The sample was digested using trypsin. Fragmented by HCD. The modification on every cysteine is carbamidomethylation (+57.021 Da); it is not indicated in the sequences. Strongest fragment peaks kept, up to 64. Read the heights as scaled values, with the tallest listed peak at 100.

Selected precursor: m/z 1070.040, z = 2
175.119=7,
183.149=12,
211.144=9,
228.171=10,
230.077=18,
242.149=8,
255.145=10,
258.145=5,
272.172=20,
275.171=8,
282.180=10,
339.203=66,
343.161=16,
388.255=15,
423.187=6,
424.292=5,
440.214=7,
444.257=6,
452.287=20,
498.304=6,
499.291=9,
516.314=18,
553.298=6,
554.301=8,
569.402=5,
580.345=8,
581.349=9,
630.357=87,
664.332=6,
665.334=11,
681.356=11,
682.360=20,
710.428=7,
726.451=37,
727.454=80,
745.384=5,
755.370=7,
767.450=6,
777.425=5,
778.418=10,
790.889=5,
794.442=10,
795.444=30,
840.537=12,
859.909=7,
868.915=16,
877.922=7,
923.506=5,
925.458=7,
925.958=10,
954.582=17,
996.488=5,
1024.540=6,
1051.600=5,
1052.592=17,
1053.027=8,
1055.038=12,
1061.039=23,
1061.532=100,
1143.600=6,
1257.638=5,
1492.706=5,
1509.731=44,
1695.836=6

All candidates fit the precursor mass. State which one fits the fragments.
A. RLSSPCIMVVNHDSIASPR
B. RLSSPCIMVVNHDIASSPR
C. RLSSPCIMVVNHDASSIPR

C

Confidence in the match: 0.99
Matched peaks: y1 = 175.119 | y2 = 272.172 | y6 = 630.357 | y7 = 745.384 | y9 = 996.488 | y15 = 1695.836 | b4 = 444.257 | b10 = 1143.600 | b11 = 1257.638 | b13 = 1509.731 | b13^2 = 755.370 | b14^2 = 790.889 | b16^2 = 877.922 | y2-NH3 = 255.145 | b13-NH3 = 1492.706 | b16-H2O^2 = 868.915 | b17-H2O^2 = 925.458 | b17-NH3^2 = 925.958 | precursor-H2O^2 = 1061.039 | precursor-NH3^2 = 1061.532